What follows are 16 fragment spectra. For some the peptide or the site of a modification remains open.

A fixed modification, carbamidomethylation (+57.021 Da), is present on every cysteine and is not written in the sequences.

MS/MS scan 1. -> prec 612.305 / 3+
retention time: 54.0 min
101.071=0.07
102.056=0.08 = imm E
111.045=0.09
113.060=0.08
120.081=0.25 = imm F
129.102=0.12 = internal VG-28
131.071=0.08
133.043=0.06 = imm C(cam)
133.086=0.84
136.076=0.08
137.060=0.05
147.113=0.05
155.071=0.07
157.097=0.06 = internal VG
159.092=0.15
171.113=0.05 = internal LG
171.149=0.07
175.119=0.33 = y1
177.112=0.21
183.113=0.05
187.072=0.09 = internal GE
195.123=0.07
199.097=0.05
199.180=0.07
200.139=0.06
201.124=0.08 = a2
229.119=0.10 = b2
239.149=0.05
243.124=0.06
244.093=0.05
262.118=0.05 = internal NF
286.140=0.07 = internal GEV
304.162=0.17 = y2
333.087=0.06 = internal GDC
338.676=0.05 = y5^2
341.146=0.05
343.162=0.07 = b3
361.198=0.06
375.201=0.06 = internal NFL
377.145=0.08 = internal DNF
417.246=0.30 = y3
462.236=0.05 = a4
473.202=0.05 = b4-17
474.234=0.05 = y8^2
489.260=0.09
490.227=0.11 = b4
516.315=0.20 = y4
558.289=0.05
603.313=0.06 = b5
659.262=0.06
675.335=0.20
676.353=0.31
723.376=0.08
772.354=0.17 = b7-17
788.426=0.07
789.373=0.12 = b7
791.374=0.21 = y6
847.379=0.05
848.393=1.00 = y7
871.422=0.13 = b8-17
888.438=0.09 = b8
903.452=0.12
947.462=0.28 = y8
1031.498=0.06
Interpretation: LDNFLGEVVGDCVLER, probability 99%
Formula: C79H127N21O27S
Matched intensity: 57%

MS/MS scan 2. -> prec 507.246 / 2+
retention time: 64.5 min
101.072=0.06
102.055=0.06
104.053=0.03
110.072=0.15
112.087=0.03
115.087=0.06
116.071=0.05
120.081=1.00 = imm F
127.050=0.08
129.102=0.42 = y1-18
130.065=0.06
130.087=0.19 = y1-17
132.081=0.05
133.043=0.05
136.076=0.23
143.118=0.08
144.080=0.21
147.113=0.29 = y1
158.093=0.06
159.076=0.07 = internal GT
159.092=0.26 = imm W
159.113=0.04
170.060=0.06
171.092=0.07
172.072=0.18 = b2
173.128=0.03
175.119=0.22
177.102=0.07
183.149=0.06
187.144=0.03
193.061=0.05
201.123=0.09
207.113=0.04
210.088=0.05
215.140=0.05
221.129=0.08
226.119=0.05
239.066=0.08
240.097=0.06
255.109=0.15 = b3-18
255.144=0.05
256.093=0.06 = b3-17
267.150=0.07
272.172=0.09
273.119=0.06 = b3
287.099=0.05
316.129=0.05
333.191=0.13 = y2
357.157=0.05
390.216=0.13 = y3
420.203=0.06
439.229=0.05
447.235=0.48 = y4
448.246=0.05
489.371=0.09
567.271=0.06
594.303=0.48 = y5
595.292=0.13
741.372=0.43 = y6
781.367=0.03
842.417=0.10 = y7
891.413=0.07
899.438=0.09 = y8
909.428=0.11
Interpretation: NGTFFGGWK, probability 99%
Formula: C49H64N12O12
Matched intensity: 57%

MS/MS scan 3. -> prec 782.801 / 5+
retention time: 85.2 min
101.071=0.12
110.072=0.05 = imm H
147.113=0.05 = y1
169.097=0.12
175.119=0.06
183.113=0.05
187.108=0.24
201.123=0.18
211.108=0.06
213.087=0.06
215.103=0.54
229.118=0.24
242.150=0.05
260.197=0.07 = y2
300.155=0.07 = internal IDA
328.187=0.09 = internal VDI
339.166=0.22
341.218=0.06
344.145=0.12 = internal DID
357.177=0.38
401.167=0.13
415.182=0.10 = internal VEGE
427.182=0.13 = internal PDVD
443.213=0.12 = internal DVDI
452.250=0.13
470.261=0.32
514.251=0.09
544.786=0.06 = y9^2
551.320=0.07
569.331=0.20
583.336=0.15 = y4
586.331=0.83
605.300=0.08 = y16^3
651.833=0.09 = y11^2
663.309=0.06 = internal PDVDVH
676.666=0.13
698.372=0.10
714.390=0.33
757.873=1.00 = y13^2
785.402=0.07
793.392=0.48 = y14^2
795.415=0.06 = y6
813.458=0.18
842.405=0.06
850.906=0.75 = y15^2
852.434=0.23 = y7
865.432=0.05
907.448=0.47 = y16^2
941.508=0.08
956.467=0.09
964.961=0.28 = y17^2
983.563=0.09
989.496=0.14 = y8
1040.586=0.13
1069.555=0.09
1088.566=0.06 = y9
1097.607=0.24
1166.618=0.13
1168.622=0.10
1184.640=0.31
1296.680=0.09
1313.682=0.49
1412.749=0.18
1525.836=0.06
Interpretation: KVEGEMKVPDVDIKGPKMDIDAPDVDVHGPDWHLK, probability 90%
Formula: C173H273N45O54S2
Matched intensity: 40%

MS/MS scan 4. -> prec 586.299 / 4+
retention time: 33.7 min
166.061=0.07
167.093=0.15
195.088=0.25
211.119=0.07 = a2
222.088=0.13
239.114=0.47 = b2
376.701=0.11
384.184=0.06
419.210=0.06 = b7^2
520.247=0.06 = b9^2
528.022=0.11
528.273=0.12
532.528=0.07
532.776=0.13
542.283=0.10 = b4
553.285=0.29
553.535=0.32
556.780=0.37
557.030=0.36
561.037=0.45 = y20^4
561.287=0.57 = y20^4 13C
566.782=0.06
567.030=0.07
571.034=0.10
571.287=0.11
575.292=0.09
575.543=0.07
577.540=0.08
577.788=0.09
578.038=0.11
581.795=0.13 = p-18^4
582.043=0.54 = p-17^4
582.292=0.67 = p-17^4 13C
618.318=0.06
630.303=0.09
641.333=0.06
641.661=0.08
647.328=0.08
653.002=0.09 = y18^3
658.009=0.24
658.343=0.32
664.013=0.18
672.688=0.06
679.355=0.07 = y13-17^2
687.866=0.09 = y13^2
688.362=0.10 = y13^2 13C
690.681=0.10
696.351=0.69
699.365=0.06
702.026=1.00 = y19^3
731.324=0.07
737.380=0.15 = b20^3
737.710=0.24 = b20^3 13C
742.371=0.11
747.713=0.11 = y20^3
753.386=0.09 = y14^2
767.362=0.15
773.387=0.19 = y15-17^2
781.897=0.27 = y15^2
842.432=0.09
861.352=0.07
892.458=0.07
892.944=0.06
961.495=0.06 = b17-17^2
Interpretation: THFRTHGMAFIRARQGAVGDN, probability 90%
Formula: C100H156N36O28S
Matched intensity: 48%

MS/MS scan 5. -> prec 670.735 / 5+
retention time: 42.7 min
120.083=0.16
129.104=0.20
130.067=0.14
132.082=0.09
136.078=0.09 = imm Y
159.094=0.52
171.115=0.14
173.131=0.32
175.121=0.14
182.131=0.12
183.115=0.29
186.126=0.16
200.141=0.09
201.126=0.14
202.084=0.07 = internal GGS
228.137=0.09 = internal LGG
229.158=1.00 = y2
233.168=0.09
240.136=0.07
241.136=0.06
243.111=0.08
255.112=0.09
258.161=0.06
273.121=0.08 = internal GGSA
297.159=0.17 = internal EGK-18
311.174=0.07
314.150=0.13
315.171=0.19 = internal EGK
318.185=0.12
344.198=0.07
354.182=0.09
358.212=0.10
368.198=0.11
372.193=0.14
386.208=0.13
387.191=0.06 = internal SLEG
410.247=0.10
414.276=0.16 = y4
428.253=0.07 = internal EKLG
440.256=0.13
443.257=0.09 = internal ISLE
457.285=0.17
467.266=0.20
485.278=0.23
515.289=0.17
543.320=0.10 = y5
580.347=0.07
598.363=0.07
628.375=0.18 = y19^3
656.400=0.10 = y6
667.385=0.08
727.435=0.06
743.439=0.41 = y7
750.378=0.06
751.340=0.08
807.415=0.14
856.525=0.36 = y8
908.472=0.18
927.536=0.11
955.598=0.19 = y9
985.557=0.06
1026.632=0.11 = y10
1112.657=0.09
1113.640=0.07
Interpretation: [Acetyl]-ANCYEEVKDRCTLAEKLGGSAVISLEGKPL, probability 90%
Formula: C143H237N39O49S2
Matched intensity: 37%

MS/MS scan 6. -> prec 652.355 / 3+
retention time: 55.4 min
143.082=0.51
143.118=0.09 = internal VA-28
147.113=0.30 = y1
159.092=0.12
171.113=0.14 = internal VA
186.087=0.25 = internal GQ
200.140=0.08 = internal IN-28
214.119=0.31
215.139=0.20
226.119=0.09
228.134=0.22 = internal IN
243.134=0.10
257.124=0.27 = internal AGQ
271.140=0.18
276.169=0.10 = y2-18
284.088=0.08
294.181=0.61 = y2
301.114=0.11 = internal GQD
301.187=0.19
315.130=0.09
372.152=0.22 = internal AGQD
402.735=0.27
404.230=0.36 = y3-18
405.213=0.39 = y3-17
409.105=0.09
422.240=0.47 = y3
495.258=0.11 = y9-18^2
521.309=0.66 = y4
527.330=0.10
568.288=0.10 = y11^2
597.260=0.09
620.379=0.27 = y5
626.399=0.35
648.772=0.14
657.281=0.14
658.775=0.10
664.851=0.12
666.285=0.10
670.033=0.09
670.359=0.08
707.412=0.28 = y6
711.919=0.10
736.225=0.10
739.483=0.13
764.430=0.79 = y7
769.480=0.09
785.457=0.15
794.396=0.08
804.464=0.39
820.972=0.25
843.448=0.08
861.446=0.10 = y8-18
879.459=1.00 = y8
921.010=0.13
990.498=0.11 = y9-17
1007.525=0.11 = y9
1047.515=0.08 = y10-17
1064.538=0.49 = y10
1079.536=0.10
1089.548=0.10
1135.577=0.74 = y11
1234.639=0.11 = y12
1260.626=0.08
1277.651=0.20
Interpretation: NHINLKVAGQDGSVVQFK isolated at M+1, probability 85%
Formula: C86H140N26O26
Matched intensity: 61%

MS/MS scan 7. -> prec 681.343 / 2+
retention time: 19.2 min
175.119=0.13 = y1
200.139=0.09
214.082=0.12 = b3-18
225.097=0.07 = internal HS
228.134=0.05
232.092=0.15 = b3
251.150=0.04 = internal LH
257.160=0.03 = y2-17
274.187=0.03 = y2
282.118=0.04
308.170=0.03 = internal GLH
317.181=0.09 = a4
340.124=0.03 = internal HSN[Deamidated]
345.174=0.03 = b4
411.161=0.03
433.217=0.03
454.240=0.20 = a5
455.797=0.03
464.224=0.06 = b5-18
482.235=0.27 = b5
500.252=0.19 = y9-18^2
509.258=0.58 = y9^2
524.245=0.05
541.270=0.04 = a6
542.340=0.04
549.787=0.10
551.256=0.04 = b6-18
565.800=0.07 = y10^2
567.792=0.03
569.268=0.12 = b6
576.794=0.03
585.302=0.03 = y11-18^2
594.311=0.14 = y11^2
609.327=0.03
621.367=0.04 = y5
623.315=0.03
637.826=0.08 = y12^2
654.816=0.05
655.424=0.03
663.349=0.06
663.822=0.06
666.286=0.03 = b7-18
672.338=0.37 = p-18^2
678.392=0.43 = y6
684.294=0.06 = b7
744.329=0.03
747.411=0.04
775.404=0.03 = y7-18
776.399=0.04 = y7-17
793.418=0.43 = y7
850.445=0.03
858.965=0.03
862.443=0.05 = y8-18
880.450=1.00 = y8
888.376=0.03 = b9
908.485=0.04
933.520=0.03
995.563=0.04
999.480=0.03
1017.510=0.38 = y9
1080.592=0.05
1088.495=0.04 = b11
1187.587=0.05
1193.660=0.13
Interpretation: SSGLHSN[Deamidated]GFSLVR, probability 99%
Formula: C58H92N18O20
Matched intensity: 81%

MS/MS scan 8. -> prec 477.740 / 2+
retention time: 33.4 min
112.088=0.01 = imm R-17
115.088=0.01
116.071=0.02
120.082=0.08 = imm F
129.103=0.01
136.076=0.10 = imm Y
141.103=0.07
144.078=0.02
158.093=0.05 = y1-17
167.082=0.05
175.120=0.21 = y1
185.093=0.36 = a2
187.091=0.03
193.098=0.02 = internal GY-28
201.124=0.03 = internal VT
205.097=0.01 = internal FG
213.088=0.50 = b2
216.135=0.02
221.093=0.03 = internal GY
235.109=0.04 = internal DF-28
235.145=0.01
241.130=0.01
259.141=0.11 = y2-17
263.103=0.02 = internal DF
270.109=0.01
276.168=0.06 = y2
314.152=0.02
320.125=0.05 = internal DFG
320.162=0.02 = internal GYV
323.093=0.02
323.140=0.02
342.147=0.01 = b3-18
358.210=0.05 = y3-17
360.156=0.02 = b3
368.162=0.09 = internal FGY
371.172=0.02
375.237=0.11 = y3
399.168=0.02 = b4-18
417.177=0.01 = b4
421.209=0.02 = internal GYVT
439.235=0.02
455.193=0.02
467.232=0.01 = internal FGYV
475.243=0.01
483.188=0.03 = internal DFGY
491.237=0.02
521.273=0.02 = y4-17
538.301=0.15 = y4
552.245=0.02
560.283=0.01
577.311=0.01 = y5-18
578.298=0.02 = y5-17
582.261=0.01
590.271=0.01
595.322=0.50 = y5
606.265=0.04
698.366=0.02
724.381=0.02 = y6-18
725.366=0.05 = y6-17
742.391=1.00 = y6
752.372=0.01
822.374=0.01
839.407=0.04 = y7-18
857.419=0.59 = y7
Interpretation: PDFGYVTR, probability 99%
Formula: C44H63N11O13
Matched intensity: 89%

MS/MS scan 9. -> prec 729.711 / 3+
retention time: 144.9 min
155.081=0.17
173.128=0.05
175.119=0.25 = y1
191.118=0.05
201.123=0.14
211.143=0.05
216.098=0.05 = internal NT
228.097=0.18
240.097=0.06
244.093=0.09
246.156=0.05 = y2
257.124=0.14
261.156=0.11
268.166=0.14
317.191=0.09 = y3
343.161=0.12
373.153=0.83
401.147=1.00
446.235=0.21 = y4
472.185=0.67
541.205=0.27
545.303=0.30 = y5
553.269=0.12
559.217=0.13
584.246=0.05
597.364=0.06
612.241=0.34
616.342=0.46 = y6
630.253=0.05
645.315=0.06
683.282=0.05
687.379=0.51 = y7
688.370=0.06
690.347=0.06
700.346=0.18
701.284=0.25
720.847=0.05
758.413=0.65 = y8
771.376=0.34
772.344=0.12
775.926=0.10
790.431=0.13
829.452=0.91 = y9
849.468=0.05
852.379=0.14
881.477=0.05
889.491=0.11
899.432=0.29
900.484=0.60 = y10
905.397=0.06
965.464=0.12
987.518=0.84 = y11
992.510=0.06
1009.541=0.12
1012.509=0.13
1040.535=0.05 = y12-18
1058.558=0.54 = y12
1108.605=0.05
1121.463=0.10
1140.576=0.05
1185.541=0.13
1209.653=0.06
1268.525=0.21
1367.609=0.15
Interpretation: [Carbamyl]-LNTLARCSGIASAAAAAVEAAR, probability 90%
Formula: C89H155N31O31S
Matched intensity: 41%
Probable second peptide in the scan: GPLLVQDVVFTDEMAHFDR, charge 3, m/z 730.36; its peaks: 155.08 is b2, 268.17 is b3, 905.40 is y7, 1121.46 is y9, 1367.61 is y11

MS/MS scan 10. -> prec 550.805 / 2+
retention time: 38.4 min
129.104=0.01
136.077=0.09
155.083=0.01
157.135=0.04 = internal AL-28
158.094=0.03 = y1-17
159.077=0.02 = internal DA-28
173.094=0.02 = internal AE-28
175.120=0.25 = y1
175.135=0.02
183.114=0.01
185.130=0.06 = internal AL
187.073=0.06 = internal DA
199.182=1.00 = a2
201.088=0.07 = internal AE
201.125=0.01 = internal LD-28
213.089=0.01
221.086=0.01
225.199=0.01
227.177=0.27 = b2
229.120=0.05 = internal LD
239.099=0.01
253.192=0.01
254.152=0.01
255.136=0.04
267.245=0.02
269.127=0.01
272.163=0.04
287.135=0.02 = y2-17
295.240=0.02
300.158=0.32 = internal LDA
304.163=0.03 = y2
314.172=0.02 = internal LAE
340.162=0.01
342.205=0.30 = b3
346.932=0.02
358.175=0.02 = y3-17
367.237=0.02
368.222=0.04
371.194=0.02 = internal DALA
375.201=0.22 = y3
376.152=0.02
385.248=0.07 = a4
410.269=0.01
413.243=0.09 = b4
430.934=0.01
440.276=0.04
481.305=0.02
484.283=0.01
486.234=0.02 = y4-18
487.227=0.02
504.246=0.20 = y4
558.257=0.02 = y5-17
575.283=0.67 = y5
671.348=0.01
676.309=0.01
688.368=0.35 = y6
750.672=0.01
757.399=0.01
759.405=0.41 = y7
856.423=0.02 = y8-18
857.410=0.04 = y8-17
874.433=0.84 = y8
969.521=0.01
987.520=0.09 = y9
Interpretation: LLDALAEAER, probability 99%
Formula: C47H81N13O17
Matched intensity: 90%

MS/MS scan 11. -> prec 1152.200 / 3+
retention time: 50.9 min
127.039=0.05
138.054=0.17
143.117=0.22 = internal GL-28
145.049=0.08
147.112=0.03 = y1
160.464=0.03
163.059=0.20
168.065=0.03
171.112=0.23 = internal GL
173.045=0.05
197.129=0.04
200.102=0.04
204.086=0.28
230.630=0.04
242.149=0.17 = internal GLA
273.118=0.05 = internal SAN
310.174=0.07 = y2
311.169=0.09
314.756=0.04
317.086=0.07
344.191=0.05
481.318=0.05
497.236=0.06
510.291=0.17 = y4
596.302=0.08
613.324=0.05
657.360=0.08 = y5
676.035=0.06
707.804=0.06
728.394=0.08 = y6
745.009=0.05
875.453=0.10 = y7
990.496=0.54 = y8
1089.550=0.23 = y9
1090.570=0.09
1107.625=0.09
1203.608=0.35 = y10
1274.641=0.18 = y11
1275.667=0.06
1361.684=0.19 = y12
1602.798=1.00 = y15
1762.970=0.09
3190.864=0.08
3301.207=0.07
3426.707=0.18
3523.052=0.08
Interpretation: [Carbamyl]-AMDPNAAYVNMSNHHRGLASANVDFAFSLYK, probability 90%
Formula: C151H224N44O46S2
Matched intensity: 61%

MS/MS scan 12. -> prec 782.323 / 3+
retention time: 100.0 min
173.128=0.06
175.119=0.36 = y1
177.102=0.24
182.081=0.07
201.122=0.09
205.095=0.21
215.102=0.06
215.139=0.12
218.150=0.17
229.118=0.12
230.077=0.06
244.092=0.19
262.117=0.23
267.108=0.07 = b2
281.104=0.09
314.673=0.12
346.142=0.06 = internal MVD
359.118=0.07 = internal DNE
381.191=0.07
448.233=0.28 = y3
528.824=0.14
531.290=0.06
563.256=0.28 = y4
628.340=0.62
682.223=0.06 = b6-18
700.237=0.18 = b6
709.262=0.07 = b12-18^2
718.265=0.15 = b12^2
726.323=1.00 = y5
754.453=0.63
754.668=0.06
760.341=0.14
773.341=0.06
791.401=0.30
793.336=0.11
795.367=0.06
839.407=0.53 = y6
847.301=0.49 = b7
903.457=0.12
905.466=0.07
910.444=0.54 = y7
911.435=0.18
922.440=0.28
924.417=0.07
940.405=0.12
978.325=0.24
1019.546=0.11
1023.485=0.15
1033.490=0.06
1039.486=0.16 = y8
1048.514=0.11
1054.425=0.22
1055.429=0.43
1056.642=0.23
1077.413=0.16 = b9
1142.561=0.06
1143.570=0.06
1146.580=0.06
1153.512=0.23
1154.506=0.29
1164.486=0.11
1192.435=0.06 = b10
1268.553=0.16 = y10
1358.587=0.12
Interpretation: EHSDCAFMVDNEAIYDICR, probability 99%
Formula: C97H145N27O35S3
Matched intensity: 39%

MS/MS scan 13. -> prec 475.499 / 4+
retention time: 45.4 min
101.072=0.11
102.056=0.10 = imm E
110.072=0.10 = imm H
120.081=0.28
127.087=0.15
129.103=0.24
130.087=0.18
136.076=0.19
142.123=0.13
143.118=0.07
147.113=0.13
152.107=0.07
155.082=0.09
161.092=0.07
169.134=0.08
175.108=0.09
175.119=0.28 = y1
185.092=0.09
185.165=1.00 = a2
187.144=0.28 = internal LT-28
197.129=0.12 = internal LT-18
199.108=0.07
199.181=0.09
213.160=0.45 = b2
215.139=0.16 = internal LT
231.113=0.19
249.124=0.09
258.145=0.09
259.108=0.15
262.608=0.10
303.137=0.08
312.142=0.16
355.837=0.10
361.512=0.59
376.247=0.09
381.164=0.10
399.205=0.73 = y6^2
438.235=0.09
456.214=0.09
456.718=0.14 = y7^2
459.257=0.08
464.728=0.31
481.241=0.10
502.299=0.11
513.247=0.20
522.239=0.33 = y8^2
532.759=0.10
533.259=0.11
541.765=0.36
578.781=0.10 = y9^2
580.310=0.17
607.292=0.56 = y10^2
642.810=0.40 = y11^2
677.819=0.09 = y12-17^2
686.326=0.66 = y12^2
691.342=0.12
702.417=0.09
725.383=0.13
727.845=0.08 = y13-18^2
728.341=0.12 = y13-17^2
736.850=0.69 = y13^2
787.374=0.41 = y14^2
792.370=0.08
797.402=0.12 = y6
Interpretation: IVLTTSAGIMDHEEARR, probability 99%
Formula: C79H135N25O27S
Matched intensity: 54%

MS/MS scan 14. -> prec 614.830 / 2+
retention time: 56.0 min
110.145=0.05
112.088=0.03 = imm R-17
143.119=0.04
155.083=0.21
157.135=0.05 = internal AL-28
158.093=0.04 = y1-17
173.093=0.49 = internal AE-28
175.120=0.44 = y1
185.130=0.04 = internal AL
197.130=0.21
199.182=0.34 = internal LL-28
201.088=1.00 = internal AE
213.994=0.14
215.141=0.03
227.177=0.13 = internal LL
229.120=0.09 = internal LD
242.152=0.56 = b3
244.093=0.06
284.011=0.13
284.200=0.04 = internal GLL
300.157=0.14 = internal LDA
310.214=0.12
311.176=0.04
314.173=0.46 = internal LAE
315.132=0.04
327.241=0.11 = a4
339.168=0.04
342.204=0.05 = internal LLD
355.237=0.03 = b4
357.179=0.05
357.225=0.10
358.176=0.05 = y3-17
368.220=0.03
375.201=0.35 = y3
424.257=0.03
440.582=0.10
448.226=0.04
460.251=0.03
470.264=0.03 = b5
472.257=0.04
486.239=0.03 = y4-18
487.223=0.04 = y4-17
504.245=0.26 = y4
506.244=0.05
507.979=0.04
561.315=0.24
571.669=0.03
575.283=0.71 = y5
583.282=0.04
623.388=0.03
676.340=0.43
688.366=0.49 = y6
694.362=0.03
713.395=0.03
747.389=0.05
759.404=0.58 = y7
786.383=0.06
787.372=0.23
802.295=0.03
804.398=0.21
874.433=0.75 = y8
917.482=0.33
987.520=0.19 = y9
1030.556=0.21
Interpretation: AGLLDALAEAER, probability 90%
Formula: C52H89N15O19
Matched intensity: 68%

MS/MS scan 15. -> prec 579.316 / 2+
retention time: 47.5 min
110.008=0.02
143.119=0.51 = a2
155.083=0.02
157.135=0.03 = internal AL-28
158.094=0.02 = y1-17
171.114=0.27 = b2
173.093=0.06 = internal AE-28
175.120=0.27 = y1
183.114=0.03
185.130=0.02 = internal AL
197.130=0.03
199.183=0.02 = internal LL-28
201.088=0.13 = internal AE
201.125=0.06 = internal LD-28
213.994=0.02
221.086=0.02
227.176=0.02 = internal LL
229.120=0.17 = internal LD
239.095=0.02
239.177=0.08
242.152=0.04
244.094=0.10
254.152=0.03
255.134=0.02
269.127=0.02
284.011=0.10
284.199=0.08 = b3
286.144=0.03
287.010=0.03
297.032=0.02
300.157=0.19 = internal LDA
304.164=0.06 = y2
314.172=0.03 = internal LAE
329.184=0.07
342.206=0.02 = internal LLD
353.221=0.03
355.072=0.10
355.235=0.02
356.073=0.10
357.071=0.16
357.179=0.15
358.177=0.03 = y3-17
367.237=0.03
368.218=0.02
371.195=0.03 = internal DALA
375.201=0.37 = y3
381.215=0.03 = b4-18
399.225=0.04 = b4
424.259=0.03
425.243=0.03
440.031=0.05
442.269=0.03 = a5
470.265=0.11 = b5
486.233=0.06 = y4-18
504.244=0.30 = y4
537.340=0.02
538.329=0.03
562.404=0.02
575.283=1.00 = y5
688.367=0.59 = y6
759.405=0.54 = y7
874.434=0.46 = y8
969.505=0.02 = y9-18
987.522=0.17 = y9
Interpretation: GLLDALAEAER, probability 99%
Formula: C49H84N14O18
Matched intensity: 79%

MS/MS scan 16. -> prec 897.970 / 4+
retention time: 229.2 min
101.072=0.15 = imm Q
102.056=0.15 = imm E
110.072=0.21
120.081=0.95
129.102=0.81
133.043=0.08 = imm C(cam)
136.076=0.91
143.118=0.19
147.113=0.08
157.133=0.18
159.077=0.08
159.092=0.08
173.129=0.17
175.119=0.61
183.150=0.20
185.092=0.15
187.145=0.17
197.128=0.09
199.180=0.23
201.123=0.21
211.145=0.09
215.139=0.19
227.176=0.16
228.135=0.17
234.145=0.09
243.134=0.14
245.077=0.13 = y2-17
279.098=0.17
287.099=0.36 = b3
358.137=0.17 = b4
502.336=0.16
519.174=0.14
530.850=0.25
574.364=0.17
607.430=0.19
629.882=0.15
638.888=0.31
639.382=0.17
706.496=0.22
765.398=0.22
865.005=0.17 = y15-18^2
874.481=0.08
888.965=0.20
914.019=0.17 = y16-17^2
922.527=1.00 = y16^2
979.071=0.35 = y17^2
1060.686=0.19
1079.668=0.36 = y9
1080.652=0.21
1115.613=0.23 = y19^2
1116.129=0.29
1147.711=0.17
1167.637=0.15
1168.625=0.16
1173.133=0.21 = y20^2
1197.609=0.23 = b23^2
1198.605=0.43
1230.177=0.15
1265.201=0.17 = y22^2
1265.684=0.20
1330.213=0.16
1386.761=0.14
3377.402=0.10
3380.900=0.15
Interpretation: DGNASGTTLLEALDCILPPTRPTDKPLRLPLQD isolated at M+1, probability 60% or DGNASGTTLLEALDCILPPTRPTDKPLRLPLQ[Deamidated]D, probability 30%

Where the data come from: Material from Homo sapiens was analysed. These are HCD spectra.